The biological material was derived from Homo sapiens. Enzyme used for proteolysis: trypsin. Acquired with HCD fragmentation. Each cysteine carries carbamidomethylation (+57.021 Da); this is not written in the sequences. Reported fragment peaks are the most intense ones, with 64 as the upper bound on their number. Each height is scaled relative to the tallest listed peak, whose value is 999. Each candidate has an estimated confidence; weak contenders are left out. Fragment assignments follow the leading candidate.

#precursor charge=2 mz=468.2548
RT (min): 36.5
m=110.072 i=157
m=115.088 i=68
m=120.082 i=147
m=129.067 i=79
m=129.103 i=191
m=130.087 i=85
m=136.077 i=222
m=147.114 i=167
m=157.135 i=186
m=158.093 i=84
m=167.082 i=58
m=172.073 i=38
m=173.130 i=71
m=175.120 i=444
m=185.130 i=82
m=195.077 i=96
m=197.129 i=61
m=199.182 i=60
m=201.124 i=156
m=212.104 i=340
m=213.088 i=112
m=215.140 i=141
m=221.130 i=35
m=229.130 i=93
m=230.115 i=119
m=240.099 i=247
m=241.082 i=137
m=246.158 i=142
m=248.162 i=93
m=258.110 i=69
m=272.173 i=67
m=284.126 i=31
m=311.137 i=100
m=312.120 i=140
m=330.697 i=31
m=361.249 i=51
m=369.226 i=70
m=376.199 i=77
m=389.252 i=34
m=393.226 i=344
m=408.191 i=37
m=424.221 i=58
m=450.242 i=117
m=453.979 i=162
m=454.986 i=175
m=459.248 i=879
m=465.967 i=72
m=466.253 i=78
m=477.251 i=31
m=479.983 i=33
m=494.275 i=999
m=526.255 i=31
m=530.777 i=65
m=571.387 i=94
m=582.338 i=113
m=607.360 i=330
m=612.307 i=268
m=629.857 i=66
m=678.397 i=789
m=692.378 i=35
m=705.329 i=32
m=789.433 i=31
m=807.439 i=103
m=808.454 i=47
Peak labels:
175.120 y1 +R
246.158 y2 +A
393.226 y3 +F
494.275 y4 +T
607.360 y5 +L
678.397 y6 +A
807.439 y7 +E
258.110 b2 +QE
158.093 y1-NH3
229.130 y2-NH3
376.199 y3-NH3
477.251 y4-NH3
330.697 y6-H2O(2+)
789.433 y7-H2O
240.099 b2-H2O
241.082 b2-NH3
311.137 b3-H2O
312.120 b3-NH3
424.221 b4-H2O
526.255 b5-NH3
230.115 a2
459.248 parent-H2O(2+)
157.135 AL-CO internal
185.130 AL internal
197.129 LT-H2O internal
215.140 LT internal
120.082 immonium F
Proposed peptide: QEALTFAR (very high)
Modifications: none
Formula: C41H66N12O13
Calculated monoisotopic mass: 934.4872 Da
Precursor error: +8.3 ppm
Bond coverage: 7 of 7
From protein: Inactive glycosyltransferase 25 family member 3 (CERCAM, Q5T4B2)
Protein's organism: Homo sapiens
Precursor neutral mass: 934.495 Da